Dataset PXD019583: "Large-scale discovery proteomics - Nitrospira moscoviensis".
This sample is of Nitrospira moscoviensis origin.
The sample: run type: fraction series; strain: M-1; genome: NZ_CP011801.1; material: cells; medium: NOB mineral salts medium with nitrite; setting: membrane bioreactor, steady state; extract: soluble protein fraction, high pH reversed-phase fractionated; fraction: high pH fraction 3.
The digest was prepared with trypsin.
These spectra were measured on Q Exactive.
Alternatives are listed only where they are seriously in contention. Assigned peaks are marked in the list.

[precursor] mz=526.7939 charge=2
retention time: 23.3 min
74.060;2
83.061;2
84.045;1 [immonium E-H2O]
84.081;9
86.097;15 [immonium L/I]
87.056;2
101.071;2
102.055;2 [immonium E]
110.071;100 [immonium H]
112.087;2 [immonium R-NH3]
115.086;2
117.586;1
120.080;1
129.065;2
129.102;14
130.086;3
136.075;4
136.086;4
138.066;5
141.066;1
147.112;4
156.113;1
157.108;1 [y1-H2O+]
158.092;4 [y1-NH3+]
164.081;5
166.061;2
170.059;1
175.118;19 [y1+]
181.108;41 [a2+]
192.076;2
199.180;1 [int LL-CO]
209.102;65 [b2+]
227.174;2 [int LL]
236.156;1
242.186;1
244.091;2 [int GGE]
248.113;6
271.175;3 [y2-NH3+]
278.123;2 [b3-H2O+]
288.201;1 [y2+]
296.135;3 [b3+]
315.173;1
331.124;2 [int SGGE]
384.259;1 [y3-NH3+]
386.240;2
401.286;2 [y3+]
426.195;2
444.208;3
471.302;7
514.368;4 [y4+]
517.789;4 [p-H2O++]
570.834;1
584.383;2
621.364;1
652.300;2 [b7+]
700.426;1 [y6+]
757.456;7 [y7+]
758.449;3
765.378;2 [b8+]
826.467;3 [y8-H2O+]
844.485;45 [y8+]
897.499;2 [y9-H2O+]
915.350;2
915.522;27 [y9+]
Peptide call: HASGGELLLR, probability 0.99
Modified residues: none
Elemental formula: C45H77N15O14
Precursor mass error: -4.0 ppm
Organism: Nitrospira moscoviensis
Observed mass: 1051.573 Da